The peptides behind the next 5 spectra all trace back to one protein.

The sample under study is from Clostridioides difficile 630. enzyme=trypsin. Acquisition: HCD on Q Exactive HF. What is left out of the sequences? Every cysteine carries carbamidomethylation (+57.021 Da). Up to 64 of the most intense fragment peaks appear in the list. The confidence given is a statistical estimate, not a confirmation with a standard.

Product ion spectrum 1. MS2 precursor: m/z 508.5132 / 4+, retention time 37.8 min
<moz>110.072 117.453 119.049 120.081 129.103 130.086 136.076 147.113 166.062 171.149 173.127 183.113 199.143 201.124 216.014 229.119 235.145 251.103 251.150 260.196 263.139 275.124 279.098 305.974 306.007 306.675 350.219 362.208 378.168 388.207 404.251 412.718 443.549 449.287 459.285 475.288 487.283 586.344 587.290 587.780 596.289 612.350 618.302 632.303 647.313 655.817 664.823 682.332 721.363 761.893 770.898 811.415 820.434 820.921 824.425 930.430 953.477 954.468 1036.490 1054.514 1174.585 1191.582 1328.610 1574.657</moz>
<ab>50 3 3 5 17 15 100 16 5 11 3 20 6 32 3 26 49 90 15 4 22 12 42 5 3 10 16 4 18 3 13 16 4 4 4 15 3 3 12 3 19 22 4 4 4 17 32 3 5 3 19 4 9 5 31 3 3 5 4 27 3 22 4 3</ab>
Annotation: 110.07 = imm(H); 129.10 = y(1)-H2O; 130.09 = y(1)-NH3; 136.08 = imm(Y); 147.11 = y(1); 171.15 = internal-VV-CO; 199.14 = internal-VV; 201.12 = a(2); 229.12 = b(2); 235.15 = internal-YV-CO; 251.10 = internal-DY-CO; 251.15 = internal-IH; 260.20 = y(2); 263.14 = internal-YV; 275.12 = internal-HH; 279.10 = internal-DY; 306.68 = y(6)^2; 350.22 = internal-VIH; 362.21 = internal-YVV; 378.17 = internal-DYV; 388.21 = internal-IHH; 404.25 = y(4); 412.72 = y(8)^2; 443.55 = y(12)^3; 449.29 = internal-VVIH; 475.29 = y(5); 587.29 = y(11)-H2O^2; 587.78 = y(11)-NH3^2; 596.29 = y(11)^2; 612.35 = y(6); 655.82 = y(12)-H2O^2; 664.82 = y(12)^2; 721.36 = y(13)^2; 761.89 = y(14)-H2O^2; 770.90 = y(14)^2; 811.42 = y(15)-H2O^2; 820.43 = y(15)^2; 824.43 = y(8); 953.48 = y(9); 1036.49 = y(10)-H2O; 1054.51 = y(10); 1191.58 = y(11)
Rank 1: IDYVVIHHTEPDHAGSLK - 99%

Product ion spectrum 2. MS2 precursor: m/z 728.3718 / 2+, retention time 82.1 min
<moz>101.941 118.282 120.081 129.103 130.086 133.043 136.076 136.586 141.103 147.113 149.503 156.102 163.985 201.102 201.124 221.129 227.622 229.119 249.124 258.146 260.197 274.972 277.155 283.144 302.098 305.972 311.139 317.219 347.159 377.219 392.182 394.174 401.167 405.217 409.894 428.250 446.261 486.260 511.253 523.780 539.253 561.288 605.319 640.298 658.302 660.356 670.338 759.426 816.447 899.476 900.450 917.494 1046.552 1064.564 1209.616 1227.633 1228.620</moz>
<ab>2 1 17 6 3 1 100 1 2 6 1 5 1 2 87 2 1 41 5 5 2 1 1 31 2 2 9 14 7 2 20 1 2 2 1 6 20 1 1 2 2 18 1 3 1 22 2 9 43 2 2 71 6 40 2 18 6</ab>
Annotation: 120.08 = imm(F); 129.10 = y(1)-H2O; 130.09 = y(1)-NH3; 136.08 = imm(Y); 147.11 = y(1); 201.12 = a(2); 221.13 = internal-FT-CO; 229.12 = b(2); 249.12 = internal-FT; 258.15 = internal-TGV; 260.20 = y(2); 277.16 = internal-IY; 283.14 = internal-YF-CO; 302.10 = internal-DEG; 311.14 = internal-YF; 317.22 = y(3); 392.18 = b(3); 401.17 = internal-VDEG; 428.25 = y(4)-H2O; 446.26 = y(4); 511.25 = a(4); 523.78 = y(10)-H2O^2; 539.25 = b(4); 561.29 = y(5); 640.30 = b(5); 660.36 = y(6); 759.43 = y(7); 816.45 = y(8); 899.48 = y(9)-H2O; 917.49 = y(9); 1046.55 = y(10)-H2O; 1064.56 = y(10); 1209.62 = y(11)-H2O; 1227.63 = y(11)
Rank 1: DIYFTGVVDEGLK - 99%

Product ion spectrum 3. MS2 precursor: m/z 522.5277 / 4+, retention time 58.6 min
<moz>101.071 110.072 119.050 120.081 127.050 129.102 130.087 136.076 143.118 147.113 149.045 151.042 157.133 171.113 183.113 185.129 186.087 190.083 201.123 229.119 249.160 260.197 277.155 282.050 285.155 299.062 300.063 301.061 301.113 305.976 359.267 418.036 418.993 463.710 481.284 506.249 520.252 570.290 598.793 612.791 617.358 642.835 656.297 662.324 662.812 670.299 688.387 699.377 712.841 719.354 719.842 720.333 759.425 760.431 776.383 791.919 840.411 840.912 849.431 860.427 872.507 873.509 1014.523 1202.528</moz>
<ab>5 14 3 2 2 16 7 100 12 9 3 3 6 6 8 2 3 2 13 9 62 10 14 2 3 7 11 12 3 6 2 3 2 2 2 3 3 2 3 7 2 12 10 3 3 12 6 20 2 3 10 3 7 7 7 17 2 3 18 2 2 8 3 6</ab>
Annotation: 101.07 = imm(Q); 110.07 = imm(H); 120.08 = imm(F); 129.10 = y(1)-H2O; 130.09 = y(1)-NH3; 136.08 = imm(Y); 147.11 = y(1); 186.09 = internal-GQ; 201.12 = internal-LD-CO; 229.12 = internal-LD; 249.16 = a(2); 260.20 = y(2); 277.16 = b(2); 301.11 = internal-DGQ; 359.27 = y(3); 642.84 = y(10)^2; 699.38 = y(11)^2; 791.92 = y(13)^2; 840.91 = y(14)-NH3^2; 849.43 = y(14)^2; 1014.52 = y(8)
Rank 1: LYLDGQINRPFNCHVIK - 99%

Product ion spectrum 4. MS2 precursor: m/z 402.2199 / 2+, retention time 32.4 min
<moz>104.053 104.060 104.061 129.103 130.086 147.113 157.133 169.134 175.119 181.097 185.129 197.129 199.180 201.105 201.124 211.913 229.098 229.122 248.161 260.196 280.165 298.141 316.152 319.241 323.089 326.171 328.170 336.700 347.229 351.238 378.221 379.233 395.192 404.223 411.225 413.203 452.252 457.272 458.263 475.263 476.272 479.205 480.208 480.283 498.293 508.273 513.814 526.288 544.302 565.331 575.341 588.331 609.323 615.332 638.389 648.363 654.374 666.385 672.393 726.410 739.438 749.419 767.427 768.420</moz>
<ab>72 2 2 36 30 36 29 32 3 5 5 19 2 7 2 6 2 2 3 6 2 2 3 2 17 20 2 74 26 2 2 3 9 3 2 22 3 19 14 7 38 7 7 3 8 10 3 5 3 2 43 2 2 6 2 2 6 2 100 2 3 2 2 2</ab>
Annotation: 104.05 = imm(M); 129.10 = y(1)-H2O; 130.09 = y(1)-NH3; 147.11 = y(1); 169.13 = internal-PV-CO; 197.13 = internal-PV; 201.11 = a(2); 201.12 = internal-SL; 229.10 = b(2); 260.20 = y(2); 298.14 = internal-VES-H2O; 316.15 = internal-VES; 326.17 = internal-PVE; 328.17 = b(3); 336.70 = y(6)^2; 347.23 = y(3); 413.20 = internal-PVES; 458.26 = y(4)-H2O; 476.27 = y(4); 526.29 = internal-PVESL; 575.34 = y(5); 672.39 = y(6)
Rank 1: MPVESLK - 99%

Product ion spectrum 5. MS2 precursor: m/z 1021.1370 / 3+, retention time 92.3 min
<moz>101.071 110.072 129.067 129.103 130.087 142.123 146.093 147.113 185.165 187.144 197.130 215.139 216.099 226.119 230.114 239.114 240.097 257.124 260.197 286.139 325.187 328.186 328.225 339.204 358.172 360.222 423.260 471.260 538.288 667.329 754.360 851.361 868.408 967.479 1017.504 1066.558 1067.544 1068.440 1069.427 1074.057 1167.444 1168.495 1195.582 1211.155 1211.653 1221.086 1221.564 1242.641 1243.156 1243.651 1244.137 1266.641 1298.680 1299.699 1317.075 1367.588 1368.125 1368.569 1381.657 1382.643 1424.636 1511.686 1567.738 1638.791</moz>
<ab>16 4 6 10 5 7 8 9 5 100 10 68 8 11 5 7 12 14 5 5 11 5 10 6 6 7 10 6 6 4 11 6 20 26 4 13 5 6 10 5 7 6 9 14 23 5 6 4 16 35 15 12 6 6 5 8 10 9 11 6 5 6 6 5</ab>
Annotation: 110.07 = imm(H); 129.10 = y(1)-H2O; 130.09 = y(1)-NH3; 147.11 = y(1); 187.14 = a(2); 197.13 = b(2)-H2O; 215.14 = b(2); 260.20 = y(2); 286.14 = internal-VDA; 328.19 = internal-EVV; 328.23 = b(3); 423.26 = y(3); 538.29 = y(4); 667.33 = y(5); 754.36 = y(6); 868.41 = y(7); 967.48 = y(8); 1066.56 = y(9); 1195.58 = y(10); 1266.64 = y(11); 1317.08 = y(23)^2; 1367.59 = y(24)^2; 1381.66 = y(12); 1567.74 = y(14); 1638.79 = y(15)
Rank 1: TLLTCDAFGCHFASVDAEVVNSEDYLK - 99%

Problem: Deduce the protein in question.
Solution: Anaerobic nitric oxide reductase flavorubredoxin (FlRd) (FlavoRb) (norV, Q18B19).

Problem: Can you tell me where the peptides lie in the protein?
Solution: DIYFTGVVDEGLK (10-22), IDYVVIHHTEPDHAGSLK (73-90), LYLDGQINRPFNCHVIK (109-125), TLLTCDAFGCHFASVDAEVVNSEDYLK (160-186), MPVESLK (366-372).

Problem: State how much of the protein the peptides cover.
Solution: Sequence coverage: 82/397 residues, 21%.